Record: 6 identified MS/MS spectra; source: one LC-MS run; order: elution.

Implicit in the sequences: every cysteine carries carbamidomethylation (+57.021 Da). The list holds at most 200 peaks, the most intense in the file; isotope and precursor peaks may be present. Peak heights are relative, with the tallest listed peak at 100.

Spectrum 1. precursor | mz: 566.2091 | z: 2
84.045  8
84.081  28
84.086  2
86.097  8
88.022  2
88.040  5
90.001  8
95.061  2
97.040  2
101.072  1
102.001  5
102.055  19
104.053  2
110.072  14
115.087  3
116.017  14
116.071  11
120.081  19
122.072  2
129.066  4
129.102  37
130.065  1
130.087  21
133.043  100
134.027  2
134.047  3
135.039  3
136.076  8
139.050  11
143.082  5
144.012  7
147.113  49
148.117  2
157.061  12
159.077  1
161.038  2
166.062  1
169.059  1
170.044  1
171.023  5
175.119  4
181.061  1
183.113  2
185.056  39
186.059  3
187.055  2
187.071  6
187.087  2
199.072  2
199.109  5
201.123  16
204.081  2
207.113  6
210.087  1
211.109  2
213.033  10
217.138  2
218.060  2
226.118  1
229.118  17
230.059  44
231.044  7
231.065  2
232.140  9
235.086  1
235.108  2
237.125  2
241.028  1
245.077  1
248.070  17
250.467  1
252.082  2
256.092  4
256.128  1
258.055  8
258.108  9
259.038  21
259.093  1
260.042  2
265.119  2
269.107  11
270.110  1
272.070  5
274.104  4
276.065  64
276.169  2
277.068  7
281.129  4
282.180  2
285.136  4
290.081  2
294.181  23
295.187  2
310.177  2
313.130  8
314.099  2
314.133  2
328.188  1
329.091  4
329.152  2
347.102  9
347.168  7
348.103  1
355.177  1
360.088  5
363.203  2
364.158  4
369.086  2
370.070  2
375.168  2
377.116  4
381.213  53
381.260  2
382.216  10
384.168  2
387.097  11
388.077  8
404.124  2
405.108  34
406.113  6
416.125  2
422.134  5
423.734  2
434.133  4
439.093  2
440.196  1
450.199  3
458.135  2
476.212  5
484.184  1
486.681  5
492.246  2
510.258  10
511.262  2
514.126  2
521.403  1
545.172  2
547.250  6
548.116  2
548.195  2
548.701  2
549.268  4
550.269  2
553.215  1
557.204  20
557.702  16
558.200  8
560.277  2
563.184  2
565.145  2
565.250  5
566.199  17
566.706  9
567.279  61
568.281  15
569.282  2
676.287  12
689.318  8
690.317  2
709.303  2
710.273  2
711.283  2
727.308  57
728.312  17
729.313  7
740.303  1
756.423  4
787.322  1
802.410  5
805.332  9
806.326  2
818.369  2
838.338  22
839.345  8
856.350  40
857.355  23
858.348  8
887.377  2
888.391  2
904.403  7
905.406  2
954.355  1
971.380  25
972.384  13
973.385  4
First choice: CDECGESFK
Estimated confidence: 0.99
Assigned peaks: y1 at 147.113, y2 at 294.181, y3 at 381.213, y4 at 510.258, y6 at 727.308, y6++ at 364.158, y7 at 856.350, y8 at 971.380, b2 at 276.065, b3 at 405.108, y1-H2O at 129.102, y1-NH3 at 130.087, y2-H2O at 276.169, y3-H2O at 363.203, y4-H2O at 492.246, y5-H2O at 549.268, y6-H2O at 709.303, y7-H2O at 838.338, y8-NH3 at 954.355, b2-H2O at 258.055, b3-H2O at 387.097, a1 at 133.043, a2 at 248.070, a3 at 377.116, parent-H2O++ at 557.204, int(GE-CO) at 159.077, int(GE-H2O) at 169.059, int(GE) at 187.071, int(SF-CO) at 207.113, int(CG) at 218.060, int(SF) at 235.108, int(DE) at 245.077, int(GES-H2O) at 256.092, int(EC-H2O) at 272.070, int(GES) at 274.104, int(EC) at 290.081, int(ECG-H2O) at 329.091, int(ECG) at 347.102, int(CGES) at 434.133, immonium E-H2O at 84.045, immonium K-NH3 at 84.081, immonium D at 88.040, immonium E at 102.055, immonium F at 120.081, a1 13C at 134.047, y1 13C at 148.117, b2 13C at 277.068, y2 13C at 295.187, int(ECG) 13C at 348.103, y3 13C at 382.216, b3 13C at 406.113, y4 13C at 511.262, y5-H2O 13C at 550.269, parent-H2O++ 13C at 557.702, parent-H2O++ 13C2 at 558.200, y6 13C at 728.312, y6 13C2 at 729.313, y7-H2O 13C at 839.345, y7 13C at 857.355, y8 13C at 972.384, y8 13C2 at 973.385

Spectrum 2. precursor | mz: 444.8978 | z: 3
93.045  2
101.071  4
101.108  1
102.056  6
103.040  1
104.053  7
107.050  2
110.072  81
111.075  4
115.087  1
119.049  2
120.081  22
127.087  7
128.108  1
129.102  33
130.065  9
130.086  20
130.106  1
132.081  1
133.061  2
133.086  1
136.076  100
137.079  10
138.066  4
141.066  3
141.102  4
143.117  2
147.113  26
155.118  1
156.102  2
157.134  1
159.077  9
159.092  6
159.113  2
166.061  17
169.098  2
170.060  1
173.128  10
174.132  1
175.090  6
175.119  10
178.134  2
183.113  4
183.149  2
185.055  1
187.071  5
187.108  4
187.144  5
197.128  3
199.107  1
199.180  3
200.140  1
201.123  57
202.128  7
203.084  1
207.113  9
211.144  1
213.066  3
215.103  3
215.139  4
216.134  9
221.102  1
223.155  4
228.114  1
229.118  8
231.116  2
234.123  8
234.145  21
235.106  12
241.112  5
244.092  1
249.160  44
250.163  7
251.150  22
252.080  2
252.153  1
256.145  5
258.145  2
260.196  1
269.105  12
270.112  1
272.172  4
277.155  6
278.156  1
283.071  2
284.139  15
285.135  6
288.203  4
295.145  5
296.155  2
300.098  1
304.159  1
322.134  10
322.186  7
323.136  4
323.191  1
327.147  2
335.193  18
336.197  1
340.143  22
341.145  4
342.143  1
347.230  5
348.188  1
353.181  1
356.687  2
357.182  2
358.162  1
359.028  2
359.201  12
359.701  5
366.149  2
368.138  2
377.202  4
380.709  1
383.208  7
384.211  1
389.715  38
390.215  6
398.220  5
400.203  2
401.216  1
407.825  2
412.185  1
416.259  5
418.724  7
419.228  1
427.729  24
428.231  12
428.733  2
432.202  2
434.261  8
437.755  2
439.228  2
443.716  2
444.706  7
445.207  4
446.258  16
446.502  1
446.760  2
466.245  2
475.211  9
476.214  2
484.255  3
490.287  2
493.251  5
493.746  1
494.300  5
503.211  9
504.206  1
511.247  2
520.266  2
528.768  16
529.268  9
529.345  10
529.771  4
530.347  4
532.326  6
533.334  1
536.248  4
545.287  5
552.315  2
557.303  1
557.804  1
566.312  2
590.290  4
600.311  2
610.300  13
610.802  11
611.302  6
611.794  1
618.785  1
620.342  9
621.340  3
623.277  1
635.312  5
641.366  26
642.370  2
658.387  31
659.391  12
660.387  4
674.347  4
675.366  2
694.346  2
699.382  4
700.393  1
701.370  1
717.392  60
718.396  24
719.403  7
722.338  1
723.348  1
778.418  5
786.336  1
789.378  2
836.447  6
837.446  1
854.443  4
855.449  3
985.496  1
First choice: LYAMHPWVTSK
Estimated confidence: 0.99
Assigned peaks: y1 at 147.113, y2 at 234.145, y3 at 335.193, y4 at 434.261, y5 at 620.342, y6 at 717.392, y6++ at 359.201, y7++ at 427.729, y8 at 985.496, y8++ at 493.251, y9++ at 528.768, y10++ at 610.300, b2 at 277.155, b3 at 348.188, y1-H2O at 129.102, y1-NH3 at 130.086, y2-H2O at 216.134, y3-H2O++ at 159.092, y6-H2O at 699.382, y7-H2O at 836.447, y7-H2O++ at 418.724, a2 at 249.160, int(VT-CO) at 173.128, int(AM-CO) at 175.090, int(VT-H2O) at 183.113, int(VT) at 201.123, int(AM) at 203.084, int(YA-CO) at 207.113, int(YA) at 235.106, int(MH-CO) at 241.112, int(PW-CO) at 256.145, int(MH) at 269.105, int(PW) at 284.139, int(AMH) at 340.143, int(YAM) at 366.149, int(PWV) at 383.208, int(PWVT) at 484.255, int(YAMH) at 503.211, int(HPWV) at 520.266, immonium K at 101.108, immonium M at 104.053, immonium H at 110.072, immonium Y at 136.076, immonium H 13C at 111.075, y1-H2O 13C at 130.106, immonium Y 13C at 137.079, int(VT-CO) 13C at 174.132, int(VT) 13C at 202.128, a2 13C at 250.163, int(MH) 13C at 270.112, b2 13C at 278.156, y3 13C at 336.197, int(AMH) 13C at 341.145, y6++ 13C at 359.701, int(PWV) 13C at 384.211, y7-H2O++ 13C at 419.228, y7++ 13C at 428.231, y7++ 13C2 at 428.733, y9++ 13C at 529.268, y9++ 13C2 at 529.771, y10++ 13C at 610.802, y10++ 13C2 at 611.302, y5 13C at 621.340, y6 13C at 718.396, y6 13C2 at 719.403, y7-H2O 13C at 837.446

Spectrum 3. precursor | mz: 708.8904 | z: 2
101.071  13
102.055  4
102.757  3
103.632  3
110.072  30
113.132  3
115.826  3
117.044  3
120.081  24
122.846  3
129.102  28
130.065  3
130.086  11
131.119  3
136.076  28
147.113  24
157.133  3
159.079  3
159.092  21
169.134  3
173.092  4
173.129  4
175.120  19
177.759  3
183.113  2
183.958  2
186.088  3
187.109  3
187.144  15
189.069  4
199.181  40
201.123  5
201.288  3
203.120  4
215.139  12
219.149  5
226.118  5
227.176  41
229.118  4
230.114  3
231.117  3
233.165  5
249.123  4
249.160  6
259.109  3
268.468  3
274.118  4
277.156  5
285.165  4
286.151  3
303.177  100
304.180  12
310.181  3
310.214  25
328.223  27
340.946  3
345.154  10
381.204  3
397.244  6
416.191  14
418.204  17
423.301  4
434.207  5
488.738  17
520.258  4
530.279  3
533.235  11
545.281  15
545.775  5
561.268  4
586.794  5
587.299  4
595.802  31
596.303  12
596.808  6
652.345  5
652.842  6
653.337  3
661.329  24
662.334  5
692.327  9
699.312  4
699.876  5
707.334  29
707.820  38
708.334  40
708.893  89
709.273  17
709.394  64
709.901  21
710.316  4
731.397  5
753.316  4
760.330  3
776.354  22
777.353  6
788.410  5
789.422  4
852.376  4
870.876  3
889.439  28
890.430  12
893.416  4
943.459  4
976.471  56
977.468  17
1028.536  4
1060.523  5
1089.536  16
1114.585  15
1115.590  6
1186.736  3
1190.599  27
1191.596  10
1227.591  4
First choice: LLTLSLDKDDQR
Estimated confidence: 0.99
Assigned peaks: y1 at 175.120, y2 at 303.177, y3 at 418.204, y4 at 533.235, y5 at 661.329, y6 at 776.354, y7 at 889.439, y8 at 976.471, y8++ at 488.738, y9++ at 545.281, y10 at 1190.599, y10++ at 595.802, y11++ at 652.345, b2 at 227.176, b3 at 328.223, y2-H2O at 285.165, y2-NH3 at 286.151, y10-H2O++ at 586.794, b3-H2O at 310.214, b4-H2O at 423.301, a2 at 199.181, parent-H2O++ at 699.876, parent++ at 708.893, int(LS-CO) at 173.129, int(LS-H2O) at 183.113, int(LT-CO) at 187.144, int(LS) at 201.123, int(LT) at 215.139, int(LD) at 229.118, immonium Q at 101.071, y2 13C at 304.180, y10-H2O++ 13C at 587.299, y10++ 13C at 596.303, y10++ 13C2 at 596.808, y11++ 13C at 652.842, y5 13C at 662.334, parent++ 13C at 709.394, parent++ 13C2 at 709.901, y6 13C at 777.353, y8 13C at 977.468, y10 13C at 1191.596

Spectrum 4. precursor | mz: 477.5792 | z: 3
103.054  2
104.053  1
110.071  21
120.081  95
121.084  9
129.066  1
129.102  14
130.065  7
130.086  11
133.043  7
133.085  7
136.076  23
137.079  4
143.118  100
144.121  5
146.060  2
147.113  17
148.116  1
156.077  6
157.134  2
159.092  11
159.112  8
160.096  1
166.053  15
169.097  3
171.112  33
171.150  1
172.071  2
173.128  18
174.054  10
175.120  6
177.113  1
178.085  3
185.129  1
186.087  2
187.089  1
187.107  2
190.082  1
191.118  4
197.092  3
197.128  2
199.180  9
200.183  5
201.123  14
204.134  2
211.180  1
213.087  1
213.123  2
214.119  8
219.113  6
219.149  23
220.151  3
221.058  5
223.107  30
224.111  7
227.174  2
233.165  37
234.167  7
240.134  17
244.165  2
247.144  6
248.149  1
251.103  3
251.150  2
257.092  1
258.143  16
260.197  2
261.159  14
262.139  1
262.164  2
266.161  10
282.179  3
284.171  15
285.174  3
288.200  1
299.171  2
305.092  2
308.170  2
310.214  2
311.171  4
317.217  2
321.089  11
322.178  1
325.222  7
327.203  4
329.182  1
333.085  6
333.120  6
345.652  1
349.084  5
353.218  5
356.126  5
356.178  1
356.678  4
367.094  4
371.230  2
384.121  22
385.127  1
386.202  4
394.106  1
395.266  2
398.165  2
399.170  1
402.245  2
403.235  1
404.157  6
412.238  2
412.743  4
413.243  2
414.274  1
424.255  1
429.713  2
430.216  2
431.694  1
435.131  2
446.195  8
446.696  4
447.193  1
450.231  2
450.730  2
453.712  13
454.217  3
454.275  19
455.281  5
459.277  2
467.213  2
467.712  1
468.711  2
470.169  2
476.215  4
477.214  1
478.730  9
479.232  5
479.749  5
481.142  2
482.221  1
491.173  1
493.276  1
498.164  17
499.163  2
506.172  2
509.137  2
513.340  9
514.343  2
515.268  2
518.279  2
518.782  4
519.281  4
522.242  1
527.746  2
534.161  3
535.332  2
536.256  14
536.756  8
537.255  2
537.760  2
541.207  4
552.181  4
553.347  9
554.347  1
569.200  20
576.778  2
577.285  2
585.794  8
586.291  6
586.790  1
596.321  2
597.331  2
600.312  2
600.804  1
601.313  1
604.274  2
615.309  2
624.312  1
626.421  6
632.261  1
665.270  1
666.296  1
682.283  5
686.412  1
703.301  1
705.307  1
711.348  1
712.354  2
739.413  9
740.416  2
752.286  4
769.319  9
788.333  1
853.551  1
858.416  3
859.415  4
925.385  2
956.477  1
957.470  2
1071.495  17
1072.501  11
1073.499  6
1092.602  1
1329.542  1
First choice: IFVN(+0.98)GCWVGIHK
Estimated confidence: 0.99
Assigned peaks: y1 at 147.113, y2 at 284.171, y4 at 454.275, y5 at 553.347, y6 at 739.413, y7++ at 450.231, y8 at 956.477, y9 at 1071.495, y9++ at 536.256, y10++ at 585.794, b2 at 261.159, y1-H2O at 129.102, y1-NH3 at 130.086, y2-H2O at 266.161, y9-NH3++ at 527.746, a2 at 233.165, int(GIH) at 308.170, int(N(+0.98)GC) at 333.085, immonium H at 110.071, immonium F at 120.081, immonium C(cam) at 133.043, immonium W at 159.092, immonium F 13C at 121.084, y1 13C at 148.116, immonium W 13C at 160.096, a2 13C at 234.167, b2 13C at 262.164, y2 13C at 285.174, y7++ 13C at 450.730, y4 13C at 455.281, y9++ 13C at 536.756, y9++ 13C2 at 537.255, y9++ 13C3 at 537.760, y5 13C at 554.347, y10++ 13C at 586.291, y10++ 13C2 at 586.790, y6 13C at 740.416, y9 13C at 1072.501, y9 13C2 at 1073.499

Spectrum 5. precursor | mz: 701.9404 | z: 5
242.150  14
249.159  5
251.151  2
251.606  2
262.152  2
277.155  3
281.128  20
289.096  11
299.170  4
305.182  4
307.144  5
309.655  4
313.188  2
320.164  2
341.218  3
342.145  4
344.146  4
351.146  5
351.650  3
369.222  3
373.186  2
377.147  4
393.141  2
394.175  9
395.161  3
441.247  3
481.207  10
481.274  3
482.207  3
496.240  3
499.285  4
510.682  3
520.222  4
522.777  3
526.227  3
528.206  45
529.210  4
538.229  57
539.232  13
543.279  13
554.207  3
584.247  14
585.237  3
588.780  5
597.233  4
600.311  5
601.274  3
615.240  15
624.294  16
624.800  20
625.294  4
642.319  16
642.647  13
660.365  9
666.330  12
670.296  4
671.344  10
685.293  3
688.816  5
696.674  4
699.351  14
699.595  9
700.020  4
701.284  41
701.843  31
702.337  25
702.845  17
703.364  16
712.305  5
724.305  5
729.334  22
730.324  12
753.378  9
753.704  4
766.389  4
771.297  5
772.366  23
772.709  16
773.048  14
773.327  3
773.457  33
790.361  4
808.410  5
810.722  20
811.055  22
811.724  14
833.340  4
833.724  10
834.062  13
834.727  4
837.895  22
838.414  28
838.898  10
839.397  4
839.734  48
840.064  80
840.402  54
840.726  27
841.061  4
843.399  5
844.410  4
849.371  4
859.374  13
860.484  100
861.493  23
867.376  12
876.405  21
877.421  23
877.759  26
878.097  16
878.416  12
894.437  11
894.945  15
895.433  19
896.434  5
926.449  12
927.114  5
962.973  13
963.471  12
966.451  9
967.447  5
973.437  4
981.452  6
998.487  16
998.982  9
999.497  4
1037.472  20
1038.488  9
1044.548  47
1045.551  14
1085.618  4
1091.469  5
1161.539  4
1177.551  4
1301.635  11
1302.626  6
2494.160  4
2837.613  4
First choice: LQAQCQFLSDGYVAHLGQLEAGSHSHASSGPPR
Estimated confidence: 0.99
Assigned peaks: y3 at 369.222, y6 at 600.311, y7 at 671.344, y8 at 808.410, y9 at 895.433, y12++ at 588.780, y13++ at 624.294, y14++ at 688.816, y17++ at 837.895, y18++ at 894.437, y19++ at 962.973, y19+++ at 642.319, y20++ at 998.487, y22+++ at 753.378, y23+++ at 772.366, y24+++ at 810.722, y25+++ at 839.734, y26+++ at 877.421, y27+++ at 926.449, b2 at 242.150, b3 at 313.188, b4 at 441.247, b5 at 601.274, b6 at 729.334, b7 at 876.405, b5-NH3 at 584.247, b6-NH3 at 712.305, b7-NH3 at 859.374, int(LGQ) at 299.170, y13++ 13C at 624.800, y24+++ 13C at 811.055, y25+++ 13C at 840.064, y25+++ 13C2 at 840.402, y26+++ 13C at 877.759, y26+++ 13C2 at 878.097, y18++ 13C at 894.945, y9 13C at 896.434, y19++ 13C at 963.471, y20++ 13C at 998.982

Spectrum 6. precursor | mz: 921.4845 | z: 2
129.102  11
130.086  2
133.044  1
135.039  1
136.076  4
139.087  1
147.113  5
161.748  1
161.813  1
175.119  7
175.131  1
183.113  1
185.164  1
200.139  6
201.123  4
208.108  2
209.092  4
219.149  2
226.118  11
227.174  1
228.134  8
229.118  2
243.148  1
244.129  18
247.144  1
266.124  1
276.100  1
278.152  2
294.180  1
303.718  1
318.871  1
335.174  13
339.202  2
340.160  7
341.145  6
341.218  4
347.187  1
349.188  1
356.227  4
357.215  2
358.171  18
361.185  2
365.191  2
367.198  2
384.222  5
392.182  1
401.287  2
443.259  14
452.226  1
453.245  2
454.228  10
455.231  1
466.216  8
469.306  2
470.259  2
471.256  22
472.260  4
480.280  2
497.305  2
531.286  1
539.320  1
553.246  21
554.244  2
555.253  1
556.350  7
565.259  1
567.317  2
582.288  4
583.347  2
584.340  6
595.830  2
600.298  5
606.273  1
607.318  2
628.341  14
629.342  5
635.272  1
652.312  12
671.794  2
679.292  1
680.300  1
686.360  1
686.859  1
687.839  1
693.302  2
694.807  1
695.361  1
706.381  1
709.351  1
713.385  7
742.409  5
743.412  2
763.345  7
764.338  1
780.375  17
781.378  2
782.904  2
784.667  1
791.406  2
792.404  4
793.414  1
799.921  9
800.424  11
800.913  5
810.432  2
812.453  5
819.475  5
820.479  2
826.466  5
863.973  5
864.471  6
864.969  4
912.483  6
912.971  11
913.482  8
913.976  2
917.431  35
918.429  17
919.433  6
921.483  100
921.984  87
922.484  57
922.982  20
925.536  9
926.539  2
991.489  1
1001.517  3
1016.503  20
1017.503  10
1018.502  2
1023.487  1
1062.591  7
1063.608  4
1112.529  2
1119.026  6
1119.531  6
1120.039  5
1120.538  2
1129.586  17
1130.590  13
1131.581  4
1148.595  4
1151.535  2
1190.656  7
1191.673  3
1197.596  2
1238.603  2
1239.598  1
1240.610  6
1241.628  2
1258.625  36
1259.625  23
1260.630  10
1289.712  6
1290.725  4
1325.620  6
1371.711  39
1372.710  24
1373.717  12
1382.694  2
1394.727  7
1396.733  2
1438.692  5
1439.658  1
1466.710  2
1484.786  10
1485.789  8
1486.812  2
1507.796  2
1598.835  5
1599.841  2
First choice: DKNIIELVHQVSMGMK
Estimated confidence: 0.99
Assigned peaks: y1 at 147.113, y2 at 278.152, y3 at 335.174, y4 at 466.216, y5 at 553.246, y6 at 652.312, y7 at 780.375, y8 at 917.431, y9 at 1016.503, y10 at 1129.586, y11 at 1258.625, y12 at 1371.711, y12++ at 686.360, y13 at 1484.786, y14 at 1598.835, y14++ at 799.921, y15++ at 863.973, b2 at 244.129, b3 at 358.171, b4 at 471.256, b5 at 584.340, b6 at 713.385, b7 at 826.466, b8 at 925.536, b9 at 1062.591, b10 at 1190.656, b10++ at 595.830, b11 at 1289.712, b13 at 1507.796, b14++ at 782.904, y1-H2O at 129.102, y1-NH3 at 130.086, y7-NH3 at 763.345, y11-H2O at 1240.610, y14-NH3++ at 791.406, b2-H2O at 226.118, b3-H2O at 340.160, b3-NH3 at 341.145, b4-H2O at 453.245, b4-NH3 at 454.228, b5-NH3 at 567.317, a4 at 443.259, parent-H2O++ at 912.483, parent-NH3++ at 912.971, parent++ at 921.483, int(NI-CO) at 200.139, int(II) at 227.174, int(NI) at 228.134, int(HQ) at 266.124, int(SMG) at 276.100, int(NII) at 341.218, int(KNI) at 356.227, int(VHQ) at 365.191, int(HQVS) at 452.226, int(NIIE) at 470.259, b4-NH3 13C at 455.231, b4 13C at 472.260, y12++ 13C at 686.859, y7 13C at 781.378, y14++ 13C at 800.424, y15++ 13C at 864.471, y15++ 13C2 at 864.969, y8 13C at 918.429, y8 13C2 at 919.433, parent++ 13C at 921.984, parent++ 13C2 at 922.484, parent++ 13C3 at 922.982, b8 13C at 926.539, y9 13C at 1017.503, y9 13C2 at 1018.502, y10 13C at 1130.590, y11 13C at 1259.625, y11 13C2 at 1260.630, b11 13C at 1290.725, y12 13C at 1372.710, y12 13C2 at 1373.717, y13 13C at 1485.789, y14 13C at 1599.841

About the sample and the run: Sample: Homo sapiens. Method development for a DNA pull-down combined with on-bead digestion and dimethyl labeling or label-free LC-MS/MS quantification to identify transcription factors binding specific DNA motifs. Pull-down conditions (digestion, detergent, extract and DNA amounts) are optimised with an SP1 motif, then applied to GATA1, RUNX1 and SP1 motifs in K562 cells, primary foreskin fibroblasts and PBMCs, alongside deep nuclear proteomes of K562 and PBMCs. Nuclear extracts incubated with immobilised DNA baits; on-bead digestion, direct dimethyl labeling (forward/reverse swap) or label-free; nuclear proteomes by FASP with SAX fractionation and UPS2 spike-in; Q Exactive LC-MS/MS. The sample: material: peripheral blood mononuclear cell nuclear extract; treatment: none (nuclear proteome); extract: nuclear extract, FASP digest; method: label-free, SAX fractionation; fraction: SAX pH 6. The protease used was trypsin. The method of fragmentation was HCD.